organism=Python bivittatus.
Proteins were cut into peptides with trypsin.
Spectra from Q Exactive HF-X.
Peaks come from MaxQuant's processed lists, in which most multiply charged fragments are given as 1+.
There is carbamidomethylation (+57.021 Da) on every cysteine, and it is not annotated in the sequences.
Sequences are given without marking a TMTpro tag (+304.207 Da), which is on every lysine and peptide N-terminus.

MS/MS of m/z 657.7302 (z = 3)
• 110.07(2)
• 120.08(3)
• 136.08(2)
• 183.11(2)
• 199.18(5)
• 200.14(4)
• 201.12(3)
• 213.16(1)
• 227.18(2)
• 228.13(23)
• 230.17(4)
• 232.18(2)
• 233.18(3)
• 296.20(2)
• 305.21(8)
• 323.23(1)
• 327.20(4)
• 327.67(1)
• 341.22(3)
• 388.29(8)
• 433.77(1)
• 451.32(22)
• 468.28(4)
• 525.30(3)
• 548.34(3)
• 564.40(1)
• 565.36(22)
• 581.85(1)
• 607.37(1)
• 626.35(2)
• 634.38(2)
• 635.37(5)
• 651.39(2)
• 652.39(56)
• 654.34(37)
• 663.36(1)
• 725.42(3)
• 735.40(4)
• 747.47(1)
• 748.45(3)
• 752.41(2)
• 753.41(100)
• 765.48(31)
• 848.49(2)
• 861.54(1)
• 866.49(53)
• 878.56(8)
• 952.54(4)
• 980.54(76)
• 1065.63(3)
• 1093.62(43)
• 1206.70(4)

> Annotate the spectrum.
y1: 451.32
y2: 565.36
y3: 652.39
y4: 765.48
y5: 878.56
b1: 468.28
b2: 525.30
b3: 654.34
b4: 753.41
b5: 866.49
b6: 980.54
b7: 1093.62
b8: 1206.70
y2-NH3: 548.34
y3-H2O: 634.38
y3-NH3: 635.37
y4-H2O: 747.47
y4-NH3: 748.45
y5-NH3: 861.54
b4-H2O: 735.40
b5-H2O: 848.49
a3: 626.35
a4: 725.42
a6: 952.54
a7: 1065.63
int IS-H2O: 183.11
int LL-CO: 199.18
int LN-CO: 200.14
int IS: 201.12
int VL: 213.16
int LL: 227.18
int LN: 228.13
int VLN: 327.20
int LNL: 341.22
imm Y: 136.08
tag ion: 305.21

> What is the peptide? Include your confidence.
1. YGEVLNLLISNK [99%]

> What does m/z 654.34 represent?
At m/z 654.34: b3, corresponding to the first 3 residues (YGE), charge 1+.

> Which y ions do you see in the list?
y1, y2, y3, y4 and y5.